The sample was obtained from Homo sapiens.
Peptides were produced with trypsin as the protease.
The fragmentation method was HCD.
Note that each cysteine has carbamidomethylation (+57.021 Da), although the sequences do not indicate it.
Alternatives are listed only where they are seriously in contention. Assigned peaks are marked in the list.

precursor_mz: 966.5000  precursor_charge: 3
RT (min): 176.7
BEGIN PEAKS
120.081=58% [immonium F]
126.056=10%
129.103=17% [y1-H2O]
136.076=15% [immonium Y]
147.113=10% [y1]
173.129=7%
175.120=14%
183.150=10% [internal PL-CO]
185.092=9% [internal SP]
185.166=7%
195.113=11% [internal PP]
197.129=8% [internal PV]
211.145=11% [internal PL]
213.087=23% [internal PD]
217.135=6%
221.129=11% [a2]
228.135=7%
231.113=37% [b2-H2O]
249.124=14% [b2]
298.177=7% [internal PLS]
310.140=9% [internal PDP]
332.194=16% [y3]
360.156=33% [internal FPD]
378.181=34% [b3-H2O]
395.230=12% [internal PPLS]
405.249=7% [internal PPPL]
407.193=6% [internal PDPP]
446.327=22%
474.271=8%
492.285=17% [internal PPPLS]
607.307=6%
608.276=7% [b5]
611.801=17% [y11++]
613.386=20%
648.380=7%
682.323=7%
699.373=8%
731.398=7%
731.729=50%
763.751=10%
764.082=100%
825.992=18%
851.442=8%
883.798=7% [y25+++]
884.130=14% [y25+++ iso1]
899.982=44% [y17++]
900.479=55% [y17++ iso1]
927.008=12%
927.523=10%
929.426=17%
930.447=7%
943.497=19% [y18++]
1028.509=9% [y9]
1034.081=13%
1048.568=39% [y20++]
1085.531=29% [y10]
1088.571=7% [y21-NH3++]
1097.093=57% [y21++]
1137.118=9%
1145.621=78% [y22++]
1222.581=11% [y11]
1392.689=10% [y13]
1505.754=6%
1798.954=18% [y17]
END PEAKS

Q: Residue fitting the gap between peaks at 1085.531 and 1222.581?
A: Gap of 137.050 observed, consistent with residue mass 137.059 for histidine (H).

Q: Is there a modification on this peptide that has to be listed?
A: The answer is yes: deamidation on Q24.

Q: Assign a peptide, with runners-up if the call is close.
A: FTFPDPPPLSPPVLGLHGVTFGYQ(deam)GQK
Confidence in the match: very strong, 98%
Not ruled out: none